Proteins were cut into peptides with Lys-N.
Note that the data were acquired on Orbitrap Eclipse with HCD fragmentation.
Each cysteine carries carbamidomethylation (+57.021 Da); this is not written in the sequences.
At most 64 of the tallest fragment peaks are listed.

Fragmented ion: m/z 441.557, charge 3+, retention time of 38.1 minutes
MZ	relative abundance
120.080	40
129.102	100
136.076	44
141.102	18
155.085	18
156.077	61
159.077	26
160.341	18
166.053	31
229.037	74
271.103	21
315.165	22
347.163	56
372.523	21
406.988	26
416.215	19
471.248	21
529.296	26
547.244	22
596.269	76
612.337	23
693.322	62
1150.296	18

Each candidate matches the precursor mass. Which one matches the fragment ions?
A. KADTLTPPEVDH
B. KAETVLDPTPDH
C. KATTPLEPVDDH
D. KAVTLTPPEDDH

Best fit: A

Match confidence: high, 99%
Peak identities: 156.08 is y1, 271.10 is y2, 596.27 is y5, 693.32 is y6, 347.16 is y6(2+), 315.17 is b3, 416.22 is b4, 529.30 is b5, 612.34 is b6-H2O